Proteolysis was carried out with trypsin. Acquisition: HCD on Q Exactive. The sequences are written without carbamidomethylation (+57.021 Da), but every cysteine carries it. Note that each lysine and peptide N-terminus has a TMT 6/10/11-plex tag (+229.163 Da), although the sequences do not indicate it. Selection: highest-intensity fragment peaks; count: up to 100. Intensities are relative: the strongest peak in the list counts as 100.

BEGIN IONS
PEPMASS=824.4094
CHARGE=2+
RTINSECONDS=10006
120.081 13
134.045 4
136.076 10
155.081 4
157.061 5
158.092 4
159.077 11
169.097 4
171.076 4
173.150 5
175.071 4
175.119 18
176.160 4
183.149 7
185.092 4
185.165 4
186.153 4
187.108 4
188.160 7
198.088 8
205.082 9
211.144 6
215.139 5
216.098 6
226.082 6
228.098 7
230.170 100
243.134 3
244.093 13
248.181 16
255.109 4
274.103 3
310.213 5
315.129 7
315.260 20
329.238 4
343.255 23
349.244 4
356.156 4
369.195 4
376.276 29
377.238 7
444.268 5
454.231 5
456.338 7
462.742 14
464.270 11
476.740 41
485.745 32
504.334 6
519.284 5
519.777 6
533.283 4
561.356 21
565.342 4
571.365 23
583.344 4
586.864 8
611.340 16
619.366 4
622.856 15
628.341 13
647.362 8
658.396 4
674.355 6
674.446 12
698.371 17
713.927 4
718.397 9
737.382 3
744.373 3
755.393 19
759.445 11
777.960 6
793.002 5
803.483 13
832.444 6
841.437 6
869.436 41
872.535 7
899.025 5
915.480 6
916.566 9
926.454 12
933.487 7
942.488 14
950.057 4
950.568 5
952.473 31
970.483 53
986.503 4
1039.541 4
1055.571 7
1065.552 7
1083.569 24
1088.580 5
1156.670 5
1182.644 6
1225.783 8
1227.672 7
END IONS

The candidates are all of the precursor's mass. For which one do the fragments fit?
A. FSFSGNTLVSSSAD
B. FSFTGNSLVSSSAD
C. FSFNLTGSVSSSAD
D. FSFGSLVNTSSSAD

Result: A, FSFSGNTLVSSSAD. Ion types: b and y; matched: 11 for A, 8 for B, 7 for C and 7 for D.

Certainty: secure, 99%
Peak annotations:
120.081 F immonium
134.045 y1
205.082 y2
230.170 whole tag
274.103 y3-18
349.244 a1
377.238 b1
464.270 b2
583.344 a3
611.340 b3
698.371 b4
737.382 b5-18
755.393 b5
841.437 a6
869.436 b6
942.488 a7
952.473 b7-18
970.483 b7
1055.571 a8
1065.552 b8-18
1083.569 b8
1182.644 b9